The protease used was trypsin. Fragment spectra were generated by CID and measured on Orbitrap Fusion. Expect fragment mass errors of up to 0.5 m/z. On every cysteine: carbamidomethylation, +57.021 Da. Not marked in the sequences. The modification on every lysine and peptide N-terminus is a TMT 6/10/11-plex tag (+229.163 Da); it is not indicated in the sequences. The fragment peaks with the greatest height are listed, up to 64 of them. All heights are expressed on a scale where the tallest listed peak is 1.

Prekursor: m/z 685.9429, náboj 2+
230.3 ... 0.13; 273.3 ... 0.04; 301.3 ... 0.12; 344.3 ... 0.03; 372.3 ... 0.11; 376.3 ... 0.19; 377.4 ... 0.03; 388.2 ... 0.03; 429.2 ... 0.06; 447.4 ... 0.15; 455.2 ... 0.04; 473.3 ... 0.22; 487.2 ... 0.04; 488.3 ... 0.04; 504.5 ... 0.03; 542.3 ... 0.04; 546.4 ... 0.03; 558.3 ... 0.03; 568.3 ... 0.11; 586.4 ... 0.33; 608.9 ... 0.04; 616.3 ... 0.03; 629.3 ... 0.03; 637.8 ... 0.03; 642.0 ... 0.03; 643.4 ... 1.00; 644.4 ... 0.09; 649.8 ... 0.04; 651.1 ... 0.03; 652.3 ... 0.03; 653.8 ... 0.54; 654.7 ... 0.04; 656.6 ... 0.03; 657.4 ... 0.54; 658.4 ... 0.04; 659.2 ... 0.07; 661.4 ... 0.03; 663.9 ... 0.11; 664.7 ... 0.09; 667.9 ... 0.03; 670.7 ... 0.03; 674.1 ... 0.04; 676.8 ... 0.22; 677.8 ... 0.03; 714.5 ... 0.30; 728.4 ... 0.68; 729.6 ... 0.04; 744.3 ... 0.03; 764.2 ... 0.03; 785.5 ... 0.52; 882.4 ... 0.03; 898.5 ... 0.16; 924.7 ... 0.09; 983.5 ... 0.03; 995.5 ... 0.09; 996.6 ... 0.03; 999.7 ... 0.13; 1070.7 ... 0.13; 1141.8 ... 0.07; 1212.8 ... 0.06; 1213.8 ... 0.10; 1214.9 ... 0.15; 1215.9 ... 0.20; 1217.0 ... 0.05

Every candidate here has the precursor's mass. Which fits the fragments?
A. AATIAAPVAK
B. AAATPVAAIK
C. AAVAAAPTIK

Answer: A
Count of matched b and y ions: 17 for A, 7 for B and 8 for C.

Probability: 99%
Interpreted peaks: 273.3 a1, 301.3 b1, 344.3 a2, 372.3 b2, 376.3 y1, 377.4 y1 iso1, 447.4 y2, 455.2 b3-H2O, 473.3 b3, 546.4 y3, 568.3 b4-H2O, 586.4 b4, 643.4 y4, 644.4 y4 iso1, 657.4 b5, 658.4 b5 iso1, 676.8 prec-H2O++, 714.5 y5, 728.4 b6, 729.6 b6 iso1, 785.5 y6, 898.5 y7, 924.7 b8, 995.5 b9, 996.6 b9 iso1, 999.7 y8, 1070.7 y9